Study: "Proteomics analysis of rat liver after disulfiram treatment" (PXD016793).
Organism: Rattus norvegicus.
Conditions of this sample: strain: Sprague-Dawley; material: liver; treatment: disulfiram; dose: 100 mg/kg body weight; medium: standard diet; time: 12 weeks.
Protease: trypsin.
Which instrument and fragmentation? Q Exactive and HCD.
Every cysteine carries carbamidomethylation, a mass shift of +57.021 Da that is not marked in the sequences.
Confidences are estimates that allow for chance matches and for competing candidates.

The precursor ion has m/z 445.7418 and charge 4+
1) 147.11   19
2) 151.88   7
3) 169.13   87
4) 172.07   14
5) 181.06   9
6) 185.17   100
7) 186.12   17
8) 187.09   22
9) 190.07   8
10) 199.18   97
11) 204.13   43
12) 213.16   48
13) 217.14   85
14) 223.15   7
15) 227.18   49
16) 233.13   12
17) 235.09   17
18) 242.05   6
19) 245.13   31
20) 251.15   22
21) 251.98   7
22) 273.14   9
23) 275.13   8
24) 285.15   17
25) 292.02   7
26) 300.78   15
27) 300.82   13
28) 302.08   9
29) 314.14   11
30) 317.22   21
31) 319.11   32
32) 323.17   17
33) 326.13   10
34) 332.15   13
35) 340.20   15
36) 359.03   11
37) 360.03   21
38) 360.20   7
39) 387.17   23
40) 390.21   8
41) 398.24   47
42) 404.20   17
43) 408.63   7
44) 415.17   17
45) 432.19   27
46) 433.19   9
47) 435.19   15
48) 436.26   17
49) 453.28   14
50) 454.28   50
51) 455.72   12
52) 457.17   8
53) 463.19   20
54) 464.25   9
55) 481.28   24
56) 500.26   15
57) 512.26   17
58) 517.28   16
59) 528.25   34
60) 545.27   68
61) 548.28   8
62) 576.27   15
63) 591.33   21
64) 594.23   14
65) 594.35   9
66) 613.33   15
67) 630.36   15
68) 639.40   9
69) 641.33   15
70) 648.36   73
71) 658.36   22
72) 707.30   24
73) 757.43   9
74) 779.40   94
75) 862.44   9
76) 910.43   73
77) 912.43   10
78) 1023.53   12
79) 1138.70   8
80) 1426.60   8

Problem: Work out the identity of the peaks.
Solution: y1 = 147.11 | y2 = 204.13 | y3 = 317.22 | y4 = 454.28 | y5 = 591.33 | y6 = 648.36 | y7 = 779.40 | y7^2 = 390.21 | y8 = 910.43 | y8^2 = 455.72 | y9 = 1023.53 | y9^2 = 512.26 | b2 = 227.18 | b4 = 398.24 | b5 = 545.27 | b6 = 658.36 | b7 = 757.43 | y2-18 = 186.12 | b5-64 = 481.28 | b5-17 = 528.25 | b6-17 = 641.33 | a2 = 199.18 | a5 = 517.28 | GN internal = 172.07 | IV-28 internal = 185.17 | IV internal = 213.16 | IM-28 internal = 217.14 | HL-28 internal = 223.15 | IM internal = 245.13 | HL internal = 251.15 | HH internal = 275.13 | LGN internal = 285.15 | GNM[Oxidation] internal = 319.11 | MGH internal = 326.13 | GHH internal = 332.15 | LGNM[Oxidation] internal = 432.19 | MMGH internal = 457.17 | MGHH internal = 463.19

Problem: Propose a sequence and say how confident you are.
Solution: LLGNM[Oxidation]IVIMMGHHLGK - very high, 99%

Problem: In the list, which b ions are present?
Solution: b2, b4, b5, b6 and b7.